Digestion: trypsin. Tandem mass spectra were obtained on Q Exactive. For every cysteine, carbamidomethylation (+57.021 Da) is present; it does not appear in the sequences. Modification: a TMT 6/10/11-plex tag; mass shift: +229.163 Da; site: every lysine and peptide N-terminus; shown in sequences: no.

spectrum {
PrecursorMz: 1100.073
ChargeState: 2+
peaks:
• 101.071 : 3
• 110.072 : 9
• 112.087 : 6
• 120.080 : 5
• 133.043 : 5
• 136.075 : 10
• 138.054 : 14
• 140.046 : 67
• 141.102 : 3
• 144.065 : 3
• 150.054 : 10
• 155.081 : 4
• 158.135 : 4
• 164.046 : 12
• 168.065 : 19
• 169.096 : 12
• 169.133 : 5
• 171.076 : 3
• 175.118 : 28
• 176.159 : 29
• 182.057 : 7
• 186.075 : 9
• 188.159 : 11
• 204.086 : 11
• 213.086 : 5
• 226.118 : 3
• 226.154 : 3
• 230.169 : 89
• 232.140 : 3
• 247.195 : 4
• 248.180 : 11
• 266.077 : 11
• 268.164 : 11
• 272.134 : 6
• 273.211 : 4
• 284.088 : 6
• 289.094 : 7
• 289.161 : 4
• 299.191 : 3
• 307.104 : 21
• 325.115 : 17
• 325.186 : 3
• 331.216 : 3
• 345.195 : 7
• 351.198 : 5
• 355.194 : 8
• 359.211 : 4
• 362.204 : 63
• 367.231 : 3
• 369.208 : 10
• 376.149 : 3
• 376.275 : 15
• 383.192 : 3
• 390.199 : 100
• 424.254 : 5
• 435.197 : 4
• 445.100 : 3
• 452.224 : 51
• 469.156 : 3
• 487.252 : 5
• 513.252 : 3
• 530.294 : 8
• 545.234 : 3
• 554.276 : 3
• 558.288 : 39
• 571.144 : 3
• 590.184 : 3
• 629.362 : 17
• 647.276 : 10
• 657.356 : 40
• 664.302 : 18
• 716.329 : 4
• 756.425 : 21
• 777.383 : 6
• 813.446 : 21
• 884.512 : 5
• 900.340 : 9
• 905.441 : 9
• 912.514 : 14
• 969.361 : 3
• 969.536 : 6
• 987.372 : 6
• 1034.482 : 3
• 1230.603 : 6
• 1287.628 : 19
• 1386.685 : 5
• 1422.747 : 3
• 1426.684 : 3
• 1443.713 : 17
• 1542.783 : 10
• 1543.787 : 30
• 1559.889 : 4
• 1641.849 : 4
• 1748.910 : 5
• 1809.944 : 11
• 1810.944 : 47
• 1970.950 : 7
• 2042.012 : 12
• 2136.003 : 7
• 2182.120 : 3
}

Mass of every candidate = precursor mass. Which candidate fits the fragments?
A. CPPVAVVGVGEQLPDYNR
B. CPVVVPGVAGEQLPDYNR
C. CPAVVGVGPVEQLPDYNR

C. Ion types: b and y; matched: 11 for A, 11 for B and 23 for C.

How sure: firm
Annotated peaks: 175.118: y1, 289.161: y2, 452.224: y3, 664.302: y5, 777.383: y6, 905.441: y7, 1034.482: y8, 1230.603: y10, 1287.628: y11, 1386.685: y12, 1443.713: y13, 1542.783: y14, 1641.849: y15, 1809.944: y17, 390.199: b1, 487.252: b2, 558.288: b3, 657.356: b4, 756.425: b5, 813.446: b6, 912.514: b7, 969.536: b8, 1422.747: b12, 272.134: y2-NH3, 435.197: y3-NH3, 647.276: y5-NH3, 1426.684: y13-NH3, 362.204: a1, 530.294: a3, 629.362: a4, 141.102: int PA-CO, 155.081: int GP, 169.096: int PA, 213.086: int PD, 268.164: int PAV, 367.231: int PAVV, 376.149: int PDY, 383.192: int GPVE, 424.254: int PAVVG, 101.071: immonium Q, 112.087: immonium R-NH3, 133.043: immonium C(cam), 136.075: immonium Y, 230.169: intact tag